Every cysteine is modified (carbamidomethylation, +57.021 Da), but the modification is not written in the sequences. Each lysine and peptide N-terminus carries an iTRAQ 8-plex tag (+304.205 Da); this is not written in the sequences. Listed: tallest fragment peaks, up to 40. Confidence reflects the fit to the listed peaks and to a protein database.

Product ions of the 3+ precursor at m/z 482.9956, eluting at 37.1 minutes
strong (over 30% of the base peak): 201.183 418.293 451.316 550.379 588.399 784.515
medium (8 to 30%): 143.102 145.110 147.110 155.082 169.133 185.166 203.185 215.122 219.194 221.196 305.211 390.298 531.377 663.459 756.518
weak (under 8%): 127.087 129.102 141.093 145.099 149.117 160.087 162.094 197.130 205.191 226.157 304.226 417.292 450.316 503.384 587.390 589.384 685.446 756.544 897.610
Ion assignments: 451.316 = y1; 226.157 = y1^2; 550.379 = y2; 663.459 = y3; 418.293 = b1; 531.377 = b2; 588.399 = b3; 685.446 = b4; 784.515 = b5; 897.610 = b6; 390.298 = a1; 503.384 = a2; 756.518 = a5; 127.087 = int GP-CO; 155.082 = int GP; 305.211 = intact tag
Call: LLGPVLVK
Confidence: 99%
Other candidates: none close
Modifications: only the fixed ones; Theoretical neutral mass: 1445.9795 Da; Error: -10.0 ppm; Matched intensity: 66%; Cleavages seen: 7 of 7; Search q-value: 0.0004; Taxon: Mus musculus

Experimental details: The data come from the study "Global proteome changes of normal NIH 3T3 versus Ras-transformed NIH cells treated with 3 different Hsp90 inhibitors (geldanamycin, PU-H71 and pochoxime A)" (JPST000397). The sample material stems from Mus musculus. Sample details: material: cultured fibroblast cells; time: 24 h treatment; medium: DMEM with 10% fetal bovine serum; mixed in run: normal NIH-3T3 and Ras-transformed NIH-3T3 cells treated with vehicle (DMSO), geldanamycin, PU-H71 or pochoxime A. The enzyme used for digestion was trypsin. Acquisition instrument: TripleTOF 5600.